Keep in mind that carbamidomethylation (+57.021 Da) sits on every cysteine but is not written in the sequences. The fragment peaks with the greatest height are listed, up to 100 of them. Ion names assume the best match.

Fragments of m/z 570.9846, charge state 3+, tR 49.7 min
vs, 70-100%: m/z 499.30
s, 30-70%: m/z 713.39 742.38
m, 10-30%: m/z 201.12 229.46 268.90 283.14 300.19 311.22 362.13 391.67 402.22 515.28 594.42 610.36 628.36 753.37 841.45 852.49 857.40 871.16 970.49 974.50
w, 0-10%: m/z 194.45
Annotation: 499.30 -> y(4) | 742.38 -> y(7) | 841.45 -> y(8) | 970.49 -> y(9) | 201.12 -> b(2) | 300.19 -> b(3) | 515.28 -> b(5) | 628.36 -> b(6) | 610.36 -> b(6)-H2O
Proposed sequence: SIVSQLLEVGADPNIR (firm)
Chemical formula: C74H127N21O25
Calculated monoisotopic mass: 1709.9312 Da
Matched intensity: 54%
Backbone bonds with an ion: 8 of 15
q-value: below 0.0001
Measured neutral mass: 1709.932 Da
Residues whose order the peaks leave open: S1-I2, S4-Q5, G10-D12, P13-R16

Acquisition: The sample derives from Thermochaetoides thermophila. Experimental condition: material: purified mitochondrial complex I. The digesting enzyme was trypsin. MS2 spectra: HCD, acquired on Orbitrap Fusion Lumos.